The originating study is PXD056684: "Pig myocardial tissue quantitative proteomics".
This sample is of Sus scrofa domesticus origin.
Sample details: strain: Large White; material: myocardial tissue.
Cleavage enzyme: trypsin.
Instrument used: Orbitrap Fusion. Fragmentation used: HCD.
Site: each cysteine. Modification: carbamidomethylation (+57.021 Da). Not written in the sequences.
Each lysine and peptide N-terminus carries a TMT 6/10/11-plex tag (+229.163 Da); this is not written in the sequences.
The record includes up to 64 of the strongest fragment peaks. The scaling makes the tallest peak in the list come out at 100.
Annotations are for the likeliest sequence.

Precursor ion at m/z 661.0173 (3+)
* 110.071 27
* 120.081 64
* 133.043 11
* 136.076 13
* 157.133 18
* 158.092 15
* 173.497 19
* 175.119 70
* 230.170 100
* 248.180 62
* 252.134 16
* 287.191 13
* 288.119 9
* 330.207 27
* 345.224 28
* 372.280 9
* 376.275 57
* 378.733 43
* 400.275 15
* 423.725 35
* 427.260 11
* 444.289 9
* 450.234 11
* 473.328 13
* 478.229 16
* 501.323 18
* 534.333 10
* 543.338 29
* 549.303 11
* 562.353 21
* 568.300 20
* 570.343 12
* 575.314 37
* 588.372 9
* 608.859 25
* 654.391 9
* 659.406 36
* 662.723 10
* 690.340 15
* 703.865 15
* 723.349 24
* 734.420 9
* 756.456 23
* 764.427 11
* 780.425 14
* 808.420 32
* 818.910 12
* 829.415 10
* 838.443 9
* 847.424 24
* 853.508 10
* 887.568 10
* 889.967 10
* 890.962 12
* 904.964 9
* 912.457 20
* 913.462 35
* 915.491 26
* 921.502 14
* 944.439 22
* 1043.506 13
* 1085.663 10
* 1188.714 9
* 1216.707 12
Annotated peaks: 175.119 = y1+, 345.224 = y3+, 575.314 = y5+, 690.340 = y6+, 423.725 = y7++, 287.191 = b1+, 400.275 = b2+, 501.323 = b3+, 808.420 = b5+, 921.502 = b6+, 703.865 = b10++, 818.910 = b12++, 847.424 = b13++, 158.092 = y1-NH3+, 829.415 = y7-NH3+, 944.439 = y8-NH3+, 1043.506 = y9-NH3+, 372.280 = a2+, 473.328 = a3+, 780.425 = a5+, 288.119 = internal-TEG, 120.081 = imm(F), 133.043 = imm(C(cam)), 230.170 = intact tag
Peptide: GITCFLVDRDTEGLR
Conf.: very strong
Elemental formula: C82[13C]4H142N23[15N]O27S; Precursor mass error: -0.0 ppm; Explained intensity: 44%; Cleavages seen: 11 of 14; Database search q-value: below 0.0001; Precursor neutral mass: 1980.030 Da